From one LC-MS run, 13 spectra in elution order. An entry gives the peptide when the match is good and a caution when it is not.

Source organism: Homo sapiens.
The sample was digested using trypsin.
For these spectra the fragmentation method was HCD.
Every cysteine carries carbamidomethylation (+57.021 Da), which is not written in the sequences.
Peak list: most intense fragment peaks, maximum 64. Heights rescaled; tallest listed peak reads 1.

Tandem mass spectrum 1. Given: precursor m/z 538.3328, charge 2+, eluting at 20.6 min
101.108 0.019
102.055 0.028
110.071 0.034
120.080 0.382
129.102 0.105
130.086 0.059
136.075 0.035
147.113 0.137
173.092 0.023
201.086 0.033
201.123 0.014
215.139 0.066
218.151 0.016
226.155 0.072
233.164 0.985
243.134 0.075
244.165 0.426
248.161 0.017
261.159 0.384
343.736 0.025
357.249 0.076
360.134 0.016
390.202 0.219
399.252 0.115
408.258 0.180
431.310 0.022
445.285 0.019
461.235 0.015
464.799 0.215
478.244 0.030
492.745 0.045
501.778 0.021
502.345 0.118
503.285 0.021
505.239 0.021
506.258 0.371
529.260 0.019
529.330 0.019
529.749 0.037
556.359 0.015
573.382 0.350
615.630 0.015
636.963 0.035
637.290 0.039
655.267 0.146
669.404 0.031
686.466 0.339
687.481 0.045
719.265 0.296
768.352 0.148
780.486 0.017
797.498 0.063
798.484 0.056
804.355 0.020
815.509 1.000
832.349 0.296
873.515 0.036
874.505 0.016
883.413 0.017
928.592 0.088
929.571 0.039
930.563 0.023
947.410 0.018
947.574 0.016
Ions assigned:
mz,ion
147.113,y1+
431.310,y3+
502.345,y4+
573.382,y5+
686.466,y6+
343.736,y6++
815.509,y7+
408.258,y7++
928.592,y8+
464.799,y8++
261.159,b2+
390.202,b3+
503.285,b4+
129.102,y1-H2O+
130.086,y1-NH3+
556.359,y5-NH3+
797.498,y7-H2O+
798.484,y7-NH3+
399.252,y7-H2O++
233.164,a2+
529.330,prec-H2O++
215.139,internal IE-CO
243.134,internal IE
101.108,K immonium
102.055,E immonium
120.080,F immonium
Ranked matches:
#1 FIEIAARKK (0.99)
Chemical formula: C50H86N14O12
Monoisotopic mass: 1074.6550 Da
Share of listed intensity explained: 66%

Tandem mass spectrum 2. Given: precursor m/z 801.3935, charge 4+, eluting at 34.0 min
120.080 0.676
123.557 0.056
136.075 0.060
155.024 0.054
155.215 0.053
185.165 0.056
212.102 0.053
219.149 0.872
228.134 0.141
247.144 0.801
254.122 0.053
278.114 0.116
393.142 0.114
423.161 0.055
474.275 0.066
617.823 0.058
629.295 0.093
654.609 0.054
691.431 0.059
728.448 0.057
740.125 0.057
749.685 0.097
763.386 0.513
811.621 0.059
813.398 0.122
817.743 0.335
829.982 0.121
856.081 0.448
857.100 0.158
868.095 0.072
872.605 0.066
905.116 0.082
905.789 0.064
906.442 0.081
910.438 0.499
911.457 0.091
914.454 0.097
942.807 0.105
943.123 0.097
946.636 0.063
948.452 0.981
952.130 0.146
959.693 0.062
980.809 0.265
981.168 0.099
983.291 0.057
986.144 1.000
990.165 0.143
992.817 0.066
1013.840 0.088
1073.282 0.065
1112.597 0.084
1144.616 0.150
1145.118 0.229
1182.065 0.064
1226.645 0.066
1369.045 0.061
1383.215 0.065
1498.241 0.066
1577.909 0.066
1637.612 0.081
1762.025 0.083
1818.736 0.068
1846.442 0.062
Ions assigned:
mz,ion
763.386,y20+++
817.743,y21+++
856.081,y22+++
910.438,y23+++
948.452,y24+++
986.144,y25+++
247.144,b2+
474.275,b4+
219.149,a2+
212.102,internal PN
228.134,internal IN
278.114,internal NY
393.142,internal NYD
120.080,F immonium
136.075,Y immonium
Ranked matches:
#1 FVINYDYPNSSEDYVHRIGRTARSTNK (0.60)

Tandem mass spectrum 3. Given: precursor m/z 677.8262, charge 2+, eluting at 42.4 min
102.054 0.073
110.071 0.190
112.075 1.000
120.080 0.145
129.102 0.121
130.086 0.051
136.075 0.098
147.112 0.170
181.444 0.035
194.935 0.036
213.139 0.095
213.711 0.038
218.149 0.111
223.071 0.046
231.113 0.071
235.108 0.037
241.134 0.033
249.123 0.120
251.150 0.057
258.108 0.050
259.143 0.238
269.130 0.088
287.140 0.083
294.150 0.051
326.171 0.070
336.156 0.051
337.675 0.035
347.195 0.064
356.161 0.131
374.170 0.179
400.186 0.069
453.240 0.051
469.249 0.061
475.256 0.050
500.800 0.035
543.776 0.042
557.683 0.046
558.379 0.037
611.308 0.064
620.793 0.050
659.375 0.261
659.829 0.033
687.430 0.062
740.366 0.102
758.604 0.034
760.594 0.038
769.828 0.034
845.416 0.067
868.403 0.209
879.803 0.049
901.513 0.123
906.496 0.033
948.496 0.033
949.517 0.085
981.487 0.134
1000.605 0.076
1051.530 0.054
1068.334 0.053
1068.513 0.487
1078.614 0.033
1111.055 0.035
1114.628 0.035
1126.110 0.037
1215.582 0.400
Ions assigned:
mz,ion
147.112,y1+
218.149,y2+
347.195,y3+
611.308,y5+
868.403,y7+
981.487,y8+
1068.513,y9+
1215.582,y10+
287.140,b2+
374.170,b3+
845.416,b7+
129.102,y1-H2O+
130.086,y1-NH3+
269.130,b2-H2O+
356.161,b3-H2O+
469.249,b4-H2O+
112.075,a1+
259.143,a2+
235.108,internal FS
258.108,internal QE
102.054,E immonium
120.080,F immonium
136.075,Y immonium
Ranked matches:
#1 [Acetyl]-PFSLQETYEAK (0.99)
Chemical formula: C62H91N13O21
Monoisotopic mass: 1353.6452 Da
Share of listed intensity explained: 62%

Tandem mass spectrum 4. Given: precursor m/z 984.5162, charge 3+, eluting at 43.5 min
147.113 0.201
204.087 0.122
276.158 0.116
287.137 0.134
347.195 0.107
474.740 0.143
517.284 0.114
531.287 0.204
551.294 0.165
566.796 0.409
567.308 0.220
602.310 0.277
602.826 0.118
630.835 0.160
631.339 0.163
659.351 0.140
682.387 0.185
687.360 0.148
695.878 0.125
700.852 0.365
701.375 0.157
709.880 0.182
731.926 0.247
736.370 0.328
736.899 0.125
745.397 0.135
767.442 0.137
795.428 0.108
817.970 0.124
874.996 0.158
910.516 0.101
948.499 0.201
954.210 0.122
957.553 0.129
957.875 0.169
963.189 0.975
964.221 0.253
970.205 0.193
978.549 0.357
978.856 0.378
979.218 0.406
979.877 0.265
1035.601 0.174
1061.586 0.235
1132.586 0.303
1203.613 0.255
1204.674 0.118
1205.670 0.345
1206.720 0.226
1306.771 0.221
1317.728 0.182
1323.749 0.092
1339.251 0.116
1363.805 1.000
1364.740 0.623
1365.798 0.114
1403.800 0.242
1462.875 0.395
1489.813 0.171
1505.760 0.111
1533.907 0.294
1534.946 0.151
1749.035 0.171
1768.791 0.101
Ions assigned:
mz,ion
147.113,y1+
276.158,y2+
347.195,y3+
1205.670,y11+
474.740,b8++
1132.586,b10+
566.796,b10++
1203.613,b11+
602.310,b11++
630.835,b12++
700.852,b14-H2O++
736.370,b15-H2O++
963.189,prec-CH4SO+++
978.856,prec-NH3+++
287.137,internal AGGT
659.351,internal PRIYE
631.339,b12++ isotope
Ranked matches:
#1 AAM[Oxidation]PRIYELAAGGTAVGTGLNTRIGFAEK (0.90)
Chemical formula: C129H211N37O40S
Monoisotopic mass: 2950.5335 Da
Share of listed intensity explained: 33%

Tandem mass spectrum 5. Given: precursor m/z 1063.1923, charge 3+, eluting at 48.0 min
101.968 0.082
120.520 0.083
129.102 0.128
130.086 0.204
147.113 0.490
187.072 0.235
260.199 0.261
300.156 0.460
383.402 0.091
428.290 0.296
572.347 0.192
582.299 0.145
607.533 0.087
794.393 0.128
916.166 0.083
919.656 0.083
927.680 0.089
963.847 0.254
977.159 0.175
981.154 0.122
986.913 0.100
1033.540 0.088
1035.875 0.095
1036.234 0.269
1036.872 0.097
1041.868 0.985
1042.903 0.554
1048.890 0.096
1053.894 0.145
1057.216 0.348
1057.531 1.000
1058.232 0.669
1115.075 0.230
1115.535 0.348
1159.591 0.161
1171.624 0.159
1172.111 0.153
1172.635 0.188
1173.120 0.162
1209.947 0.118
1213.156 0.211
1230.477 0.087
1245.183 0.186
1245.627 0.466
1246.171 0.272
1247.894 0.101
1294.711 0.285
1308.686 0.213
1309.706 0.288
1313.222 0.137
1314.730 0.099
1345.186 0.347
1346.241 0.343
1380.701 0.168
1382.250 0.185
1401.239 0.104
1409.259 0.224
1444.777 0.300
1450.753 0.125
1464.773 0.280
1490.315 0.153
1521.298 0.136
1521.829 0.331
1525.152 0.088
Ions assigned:
mz,ion
147.113,y1+
260.199,y2+
428.290,y4+
572.347,y6+
1345.186,y24++
187.072,b2+
300.156,b3+
1172.111,b20++
129.102,y1-H2O+
130.086,y1-NH3+
1521.298,y28-NH3++
582.299,b6-H2O+
1041.868,prec-CH4SO+++
1057.216,prec-H2O+++
1057.531,prec-NH3+++
Ranked matches:
#1 EGIAQTVFLGLNRSDYM[Oxidation]FQRSADGSPALK (0.90)
Chemical formula: C139H219N39O45S
Monoisotopic mass: 3186.5768 Da
Share of listed intensity explained: 36%

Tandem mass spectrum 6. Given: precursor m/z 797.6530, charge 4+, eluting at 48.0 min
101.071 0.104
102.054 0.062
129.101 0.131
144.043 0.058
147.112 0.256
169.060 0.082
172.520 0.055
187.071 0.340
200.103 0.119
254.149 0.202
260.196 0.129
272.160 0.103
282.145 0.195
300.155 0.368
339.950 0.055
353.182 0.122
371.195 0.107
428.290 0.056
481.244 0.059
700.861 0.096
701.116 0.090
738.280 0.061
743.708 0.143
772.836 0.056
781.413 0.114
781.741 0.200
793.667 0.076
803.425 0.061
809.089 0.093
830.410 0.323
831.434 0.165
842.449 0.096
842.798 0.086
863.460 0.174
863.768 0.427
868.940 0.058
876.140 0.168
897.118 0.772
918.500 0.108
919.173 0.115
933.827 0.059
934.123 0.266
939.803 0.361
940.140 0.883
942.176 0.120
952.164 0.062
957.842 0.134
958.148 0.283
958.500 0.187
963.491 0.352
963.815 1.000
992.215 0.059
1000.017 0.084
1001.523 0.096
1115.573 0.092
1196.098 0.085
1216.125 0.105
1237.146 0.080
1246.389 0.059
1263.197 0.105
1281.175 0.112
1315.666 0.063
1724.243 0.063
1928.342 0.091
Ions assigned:
mz,ion
147.112,y1+
260.196,y2+
428.290,y4+
1001.523,y10+
743.708,y20+++
830.410,y22+++
897.118,y24+++
939.803,y25+++
963.491,y26+++
187.071,b2+
300.155,b3+
371.195,b4+
129.101,y1-H2O+
169.060,b2-H2O+
282.145,b3-H2O+
353.182,b4-H2O+
481.244,b5-H2O+
102.054,a1+
272.160,a3+
101.071,Q immonium
940.140,y25+++ isotope
Ranked matches:
#1 EGIAQTVFLGLNRSDYM[Oxidation]FQRSADGSPALK (0.90)
Chemical formula: C139H219N39O45S
Monoisotopic mass: 3186.5768 Da
Share of listed intensity explained: 46%

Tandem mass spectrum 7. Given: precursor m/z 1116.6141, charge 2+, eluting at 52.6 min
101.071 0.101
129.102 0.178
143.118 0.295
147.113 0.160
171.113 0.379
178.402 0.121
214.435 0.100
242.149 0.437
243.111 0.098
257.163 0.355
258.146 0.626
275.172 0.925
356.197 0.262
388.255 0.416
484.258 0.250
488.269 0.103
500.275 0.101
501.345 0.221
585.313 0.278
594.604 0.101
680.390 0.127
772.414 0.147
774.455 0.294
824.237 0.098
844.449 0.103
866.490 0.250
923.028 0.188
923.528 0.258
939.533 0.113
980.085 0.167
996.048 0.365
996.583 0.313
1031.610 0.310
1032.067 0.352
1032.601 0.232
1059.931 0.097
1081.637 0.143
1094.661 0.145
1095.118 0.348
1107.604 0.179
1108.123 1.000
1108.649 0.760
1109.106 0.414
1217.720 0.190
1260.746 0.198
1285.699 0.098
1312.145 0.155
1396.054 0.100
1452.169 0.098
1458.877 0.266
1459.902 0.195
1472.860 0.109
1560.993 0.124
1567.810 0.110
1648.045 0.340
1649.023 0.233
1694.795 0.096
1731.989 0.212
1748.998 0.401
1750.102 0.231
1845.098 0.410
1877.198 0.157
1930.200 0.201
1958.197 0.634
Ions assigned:
mz,ion
147.113,y1+
275.172,y2+
388.255,y3+
501.345,y4+
1748.998,y16+
996.048,y18++
171.113,b2+
242.149,b3+
356.197,b4+
484.258,b5+
129.102,y1-H2O+
257.163,y2-H2O+
258.146,y2-NH3+
1472.860,y13-NH3+
1731.989,y16-NH3+
866.490,y16-NH3++
143.118,a2+
1107.604,prec-H2O++
1108.123,prec-NH3++
101.071,Q immonium
Ranked matches:
#1 AVANQTSATFLRVVGSELIQK (0.90)
Chemical formula: C98H166N28O31
Monoisotopic mass: 2231.2274 Da
Share of listed intensity explained: 43%

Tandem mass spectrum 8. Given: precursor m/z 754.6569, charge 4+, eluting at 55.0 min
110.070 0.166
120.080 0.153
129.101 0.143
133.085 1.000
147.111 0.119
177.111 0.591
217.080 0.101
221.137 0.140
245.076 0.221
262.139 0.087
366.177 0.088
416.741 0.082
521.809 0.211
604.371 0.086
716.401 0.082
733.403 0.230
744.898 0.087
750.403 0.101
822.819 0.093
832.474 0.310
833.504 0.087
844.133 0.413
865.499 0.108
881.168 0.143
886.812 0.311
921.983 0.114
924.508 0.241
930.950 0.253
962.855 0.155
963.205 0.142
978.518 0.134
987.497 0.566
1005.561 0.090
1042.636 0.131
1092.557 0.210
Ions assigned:
mz,ion
147.111,y1+
604.371,y5+
733.403,y6+
832.474,y7+
416.741,y7++
521.809,y9++
844.133,y22+++
886.812,y23+++
924.508,y24+++
962.855,y25+++
245.076,b2+
930.950,b16++
987.497,b17++
1092.557,b19++
129.101,y1-H2O+
217.080,a2+
750.403,prec-NH3++++
Ranked matches:
#1 EDIQSVM[Oxidation]TEIRRSLGEIPIVESEIKK (0.90)
Chemical formula: C129H223N35O45S
Monoisotopic mass: 3014.5958 Da
Share of listed intensity explained: 52%

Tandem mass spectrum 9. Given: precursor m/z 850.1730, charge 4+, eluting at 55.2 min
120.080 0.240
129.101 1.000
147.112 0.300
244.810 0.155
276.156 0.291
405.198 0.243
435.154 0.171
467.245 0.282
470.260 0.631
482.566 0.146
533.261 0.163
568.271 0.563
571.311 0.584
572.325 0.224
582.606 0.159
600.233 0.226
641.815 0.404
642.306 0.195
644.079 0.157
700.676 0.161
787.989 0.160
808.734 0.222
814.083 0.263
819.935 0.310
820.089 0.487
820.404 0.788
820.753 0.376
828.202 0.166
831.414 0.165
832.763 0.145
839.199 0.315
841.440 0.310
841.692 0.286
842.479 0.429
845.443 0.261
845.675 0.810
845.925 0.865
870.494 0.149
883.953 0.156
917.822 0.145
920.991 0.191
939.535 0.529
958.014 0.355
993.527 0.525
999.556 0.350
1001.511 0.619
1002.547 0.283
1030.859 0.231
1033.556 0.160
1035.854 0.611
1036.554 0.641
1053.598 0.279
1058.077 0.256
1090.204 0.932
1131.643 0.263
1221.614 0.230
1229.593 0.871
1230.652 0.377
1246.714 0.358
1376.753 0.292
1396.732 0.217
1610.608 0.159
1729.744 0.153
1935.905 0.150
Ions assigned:
mz,ion
147.112,y1+
276.156,y2+
405.198,y3+
533.261,y4+
470.260,y8++
819.935,y14++
958.014,y16++
1001.511,y17++
1058.077,y18++
1035.854,y27+++
1090.204,y28+++
820.404,b7+
467.245,b8++
568.271,b10++
641.815,b11++
1229.593,b21++
129.101,y1-H2O+
845.443,prec-H2O++++
845.675,prec-NH3++++
120.080,F immonium
845.925,prec-NH3++++ isotope
Ranked matches:
#1 KYEGGRELSDFISYLQREATNPPVIQEEK selected as M+1 (0.90)
Chemical formula: C150H234N40O50
Monoisotopic mass: 3395.6997 Da
Share of listed intensity explained: 49%

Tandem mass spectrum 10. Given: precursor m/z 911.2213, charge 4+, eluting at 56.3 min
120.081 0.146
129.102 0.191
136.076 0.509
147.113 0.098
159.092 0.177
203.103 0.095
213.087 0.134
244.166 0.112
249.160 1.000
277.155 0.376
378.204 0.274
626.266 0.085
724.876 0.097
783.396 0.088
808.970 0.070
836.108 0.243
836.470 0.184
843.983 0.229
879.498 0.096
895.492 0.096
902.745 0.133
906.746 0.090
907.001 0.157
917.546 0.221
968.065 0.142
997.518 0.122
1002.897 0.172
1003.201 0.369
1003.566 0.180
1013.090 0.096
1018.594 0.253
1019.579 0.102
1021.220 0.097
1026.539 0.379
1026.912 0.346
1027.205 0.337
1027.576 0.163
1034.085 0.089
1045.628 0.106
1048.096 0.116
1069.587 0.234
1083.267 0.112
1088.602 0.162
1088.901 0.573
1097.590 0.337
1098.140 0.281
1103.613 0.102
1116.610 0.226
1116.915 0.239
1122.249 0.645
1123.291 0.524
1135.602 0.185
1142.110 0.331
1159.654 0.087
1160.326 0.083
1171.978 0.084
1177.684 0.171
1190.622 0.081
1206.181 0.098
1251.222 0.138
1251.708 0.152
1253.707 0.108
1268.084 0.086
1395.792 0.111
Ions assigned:
mz,ion
147.113,y1+
843.983,y15++
1097.590,y20++
836.108,y23+++
1026.539,y28+++
1122.249,y30+++
277.155,b2+
378.204,b3+
129.102,y1-H2O+
1088.602,y20-H2O++
249.160,a2+
120.081,F immonium
136.076,Y immonium
159.092,W immonium
Ranked matches:
#1 YLTWASRQEPSQGTTTFAVTSILRVAAEDWKK selected as M+1 (0.50)
#2 YLTWASRQEPSQ[Deamidated]GTTTFAVTSILRVAAEDWKK (0.05)
#3 YLTWASRQ[Deamidated]EPSQGTTTFAVTSILRVAAEDWKK (0.05)

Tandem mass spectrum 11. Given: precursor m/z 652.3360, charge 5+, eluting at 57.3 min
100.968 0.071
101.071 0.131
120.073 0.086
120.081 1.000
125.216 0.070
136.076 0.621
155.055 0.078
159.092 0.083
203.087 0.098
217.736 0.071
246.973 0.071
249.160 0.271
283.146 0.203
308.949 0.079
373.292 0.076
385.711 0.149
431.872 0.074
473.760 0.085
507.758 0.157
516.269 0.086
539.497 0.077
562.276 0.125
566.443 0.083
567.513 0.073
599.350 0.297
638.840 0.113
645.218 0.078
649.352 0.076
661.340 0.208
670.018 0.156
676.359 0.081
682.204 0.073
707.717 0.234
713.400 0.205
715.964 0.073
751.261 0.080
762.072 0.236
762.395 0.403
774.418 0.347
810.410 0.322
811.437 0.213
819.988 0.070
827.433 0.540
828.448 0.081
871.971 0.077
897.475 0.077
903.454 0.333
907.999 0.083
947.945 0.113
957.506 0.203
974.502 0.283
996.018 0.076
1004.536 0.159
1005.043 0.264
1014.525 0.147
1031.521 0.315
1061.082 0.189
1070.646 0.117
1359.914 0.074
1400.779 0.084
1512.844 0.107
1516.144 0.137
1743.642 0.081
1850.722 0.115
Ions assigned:
mz,ion
661.340,y5+
774.418,y6+
903.454,y7+
1031.521,y8+
516.269,y8++
670.018,y17+++
707.717,y18+++
762.072,y19+++
599.350,b5+
713.400,b6+
385.711,b7++
827.433,b8+
974.502,b9+
507.758,y8-NH3++
810.410,b8-NH3+
101.071,Q immonium
120.081,F immonium
136.076,Y immonium
Ranked matches:
#1 IRTLDNGGFYISPRSTFSTLQELVDHYK (0.90)
Chemical formula: C147H225N39O45
Monoisotopic mass: 3256.6517 Da
Share of listed intensity explained: 52%

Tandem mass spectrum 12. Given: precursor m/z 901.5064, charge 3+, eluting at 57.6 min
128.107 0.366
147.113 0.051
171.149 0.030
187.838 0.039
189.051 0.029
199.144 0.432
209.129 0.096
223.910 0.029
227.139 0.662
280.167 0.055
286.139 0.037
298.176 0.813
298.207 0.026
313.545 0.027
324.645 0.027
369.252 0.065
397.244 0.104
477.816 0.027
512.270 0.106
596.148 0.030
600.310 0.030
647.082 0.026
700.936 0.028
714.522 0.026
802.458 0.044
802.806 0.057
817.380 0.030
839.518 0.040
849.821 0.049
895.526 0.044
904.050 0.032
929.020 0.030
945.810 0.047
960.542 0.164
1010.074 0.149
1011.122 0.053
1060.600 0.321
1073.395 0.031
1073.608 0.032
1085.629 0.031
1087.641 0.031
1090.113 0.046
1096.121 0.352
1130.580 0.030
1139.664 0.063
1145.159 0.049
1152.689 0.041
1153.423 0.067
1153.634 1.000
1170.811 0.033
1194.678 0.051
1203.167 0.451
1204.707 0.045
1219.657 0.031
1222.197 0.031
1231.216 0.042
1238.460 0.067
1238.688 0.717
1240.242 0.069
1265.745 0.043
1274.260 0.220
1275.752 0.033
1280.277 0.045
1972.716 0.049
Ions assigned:
mz,ion
147.113,y1+
960.542,y17++
1010.074,y18++
1060.600,y19++
1096.121,y20++
1153.634,y21++
1203.167,y22++
1238.688,y23++
227.139,b2+
298.176,b3+
397.244,b4+
512.270,b5+
209.129,b2-H2O+
280.167,b3-H2O+
1219.657,b12-H2O+
128.107,a1+
199.144,a2+
369.252,a4+
286.139,internal AVD
Ranked matches:
#1 [Acetyl]-LAAVDATVNQVLASRYGIRGFPTIK (0.90)
Chemical formula: C122H200N34O35
Monoisotopic mass: 2701.4915 Da
Share of listed intensity explained: 75%

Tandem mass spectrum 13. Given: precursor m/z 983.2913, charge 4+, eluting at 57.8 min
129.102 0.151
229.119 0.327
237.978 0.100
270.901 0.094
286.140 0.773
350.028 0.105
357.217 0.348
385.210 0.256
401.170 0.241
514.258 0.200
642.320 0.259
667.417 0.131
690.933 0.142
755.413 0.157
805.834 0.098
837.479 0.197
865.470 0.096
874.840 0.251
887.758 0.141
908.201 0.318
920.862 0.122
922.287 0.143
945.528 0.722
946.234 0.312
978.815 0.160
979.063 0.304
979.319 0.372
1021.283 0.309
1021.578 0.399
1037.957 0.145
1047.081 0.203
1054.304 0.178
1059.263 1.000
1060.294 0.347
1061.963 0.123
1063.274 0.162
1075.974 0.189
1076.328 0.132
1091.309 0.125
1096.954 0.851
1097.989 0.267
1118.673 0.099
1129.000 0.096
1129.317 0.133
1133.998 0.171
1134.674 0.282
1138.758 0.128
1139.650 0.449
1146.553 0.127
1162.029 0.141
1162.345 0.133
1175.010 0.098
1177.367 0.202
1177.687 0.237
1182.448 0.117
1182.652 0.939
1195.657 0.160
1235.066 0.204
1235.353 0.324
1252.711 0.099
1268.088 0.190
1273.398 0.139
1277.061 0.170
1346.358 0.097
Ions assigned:
mz,ion
690.933,y12++
945.528,y25+++
1059.263,y28+++
1096.954,y29+++
1139.650,y30+++
1182.652,y31+++
229.119,b2+
286.140,b3+
385.210,b4+
514.258,b5+
642.320,b6+
129.102,y1-H2O+
357.217,y3-H2O+
401.170,internal DGVE
Ranked matches:
#1 IDGVEQLNNILVIGM[Oxidation]TNRPDLIDEALLRPGRLEVK (0.60)